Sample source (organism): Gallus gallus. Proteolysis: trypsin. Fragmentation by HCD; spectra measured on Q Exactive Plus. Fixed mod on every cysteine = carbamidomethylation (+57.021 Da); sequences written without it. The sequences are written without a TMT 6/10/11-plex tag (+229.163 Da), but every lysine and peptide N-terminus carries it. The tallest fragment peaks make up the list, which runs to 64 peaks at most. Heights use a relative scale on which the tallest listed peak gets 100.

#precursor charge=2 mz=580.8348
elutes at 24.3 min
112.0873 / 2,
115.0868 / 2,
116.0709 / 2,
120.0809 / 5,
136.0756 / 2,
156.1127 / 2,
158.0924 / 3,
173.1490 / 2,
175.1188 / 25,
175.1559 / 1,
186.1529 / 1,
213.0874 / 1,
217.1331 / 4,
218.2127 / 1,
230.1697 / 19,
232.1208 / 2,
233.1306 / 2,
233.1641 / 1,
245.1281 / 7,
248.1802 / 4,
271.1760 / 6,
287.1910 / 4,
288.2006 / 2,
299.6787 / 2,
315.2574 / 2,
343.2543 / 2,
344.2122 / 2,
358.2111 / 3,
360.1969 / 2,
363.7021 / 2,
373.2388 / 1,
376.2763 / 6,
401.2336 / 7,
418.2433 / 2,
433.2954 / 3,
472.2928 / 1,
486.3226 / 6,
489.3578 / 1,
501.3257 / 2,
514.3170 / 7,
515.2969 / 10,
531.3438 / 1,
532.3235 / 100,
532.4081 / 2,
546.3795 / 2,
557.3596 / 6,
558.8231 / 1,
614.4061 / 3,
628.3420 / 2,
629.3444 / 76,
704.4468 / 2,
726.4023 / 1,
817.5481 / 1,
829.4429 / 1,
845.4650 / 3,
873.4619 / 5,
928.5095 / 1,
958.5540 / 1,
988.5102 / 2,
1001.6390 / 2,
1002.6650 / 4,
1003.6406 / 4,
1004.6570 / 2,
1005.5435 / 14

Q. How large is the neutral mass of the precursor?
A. The neutral mass is 1159.655 Da, from (m/z − 1.00728) × 2.

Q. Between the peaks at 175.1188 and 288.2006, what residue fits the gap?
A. A gap of 113.0818 fits leucine or isoleucine (L/I), residue mass 113.0841.

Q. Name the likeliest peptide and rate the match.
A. GGGIDPFLR, probability 99%

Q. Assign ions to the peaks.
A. 175.1188: y1; 288.2006: y2; 532.3235: y4; 287.1910: b1; 344.2122: b2; 401.2336: b3; 514.3170: b4; 629.3444: b5; 726.4023: b6; 873.4619: b7; 158.0924: y1-NH3; 271.1760: y2-NH3; 418.2433: y3-NH3; 515.2969: y4-NH3; 373.2388: a3; 486.3226: a4; 845.4650: a7; 213.0874: internal DP; 217.1331: internal PF-CO; 245.1281: internal PF; 358.2111: internal PFL; 112.0873: immonium R-NH3; 120.0809: immonium F; 230.1697: whole tag

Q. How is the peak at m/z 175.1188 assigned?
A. The identity of the m/z 175.1188 peak is y1: the last residue (R), charge 1+.

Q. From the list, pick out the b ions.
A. b1, b2, b3, b4, b5, b6 and b7.

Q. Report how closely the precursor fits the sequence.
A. The m/z should be 580.8349 in theory, so the error is -0.2 ppm.